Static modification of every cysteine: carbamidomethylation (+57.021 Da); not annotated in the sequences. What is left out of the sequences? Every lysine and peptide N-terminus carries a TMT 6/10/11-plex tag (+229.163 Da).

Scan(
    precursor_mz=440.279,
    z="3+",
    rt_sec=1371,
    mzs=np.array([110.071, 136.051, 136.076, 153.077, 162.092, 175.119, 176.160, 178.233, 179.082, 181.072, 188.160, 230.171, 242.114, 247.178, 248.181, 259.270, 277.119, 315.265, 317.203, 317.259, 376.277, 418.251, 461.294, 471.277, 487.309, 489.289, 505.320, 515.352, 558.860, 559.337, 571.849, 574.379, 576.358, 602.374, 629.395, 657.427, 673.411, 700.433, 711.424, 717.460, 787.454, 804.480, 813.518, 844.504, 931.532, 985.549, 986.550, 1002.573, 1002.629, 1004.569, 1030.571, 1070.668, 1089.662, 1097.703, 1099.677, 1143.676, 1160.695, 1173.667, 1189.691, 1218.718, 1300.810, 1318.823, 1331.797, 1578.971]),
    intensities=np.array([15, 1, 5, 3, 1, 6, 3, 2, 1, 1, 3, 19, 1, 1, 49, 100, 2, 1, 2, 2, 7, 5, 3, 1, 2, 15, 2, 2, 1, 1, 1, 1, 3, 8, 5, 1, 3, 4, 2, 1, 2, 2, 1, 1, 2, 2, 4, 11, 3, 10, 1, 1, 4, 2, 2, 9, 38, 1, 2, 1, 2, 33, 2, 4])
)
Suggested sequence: STALANKR - 0.90
Chemical formula: C51[13C]8H105N15[15N]2O16
Monoisotopic mass: 1317.8134 Da
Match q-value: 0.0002
Organism: Bacillus subtilis
Precursor neutral mass: 1317.815 Da
Ion assignments:
- 175.119: y1
- 717.460: y4
- 1002.629: y7
- 317.203: b1
- 418.251: b2
- 489.289: b3
- 602.374: b4
- 673.411: b5
- 787.454: b6
- 515.352: y2-17
- 629.395: y3-17
- 700.433: y4-17
- 813.518: y5-17
- 471.277: b3-18
- 461.294: a3
- 574.379: a4
- 1318.823: precursor
- 230.171: intact tag

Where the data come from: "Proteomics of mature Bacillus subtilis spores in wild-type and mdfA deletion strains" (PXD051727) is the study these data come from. Sample source (organism): Bacillus subtilis PY79. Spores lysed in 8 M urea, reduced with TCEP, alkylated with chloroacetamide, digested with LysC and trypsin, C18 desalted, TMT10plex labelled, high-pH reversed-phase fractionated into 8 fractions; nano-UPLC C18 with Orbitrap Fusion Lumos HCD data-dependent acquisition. Recorded for this sample: strain: PY79; material: mature spores; extract: high pH reversed-phase peptide fraction; fraction: 8. Protease used: trypsin.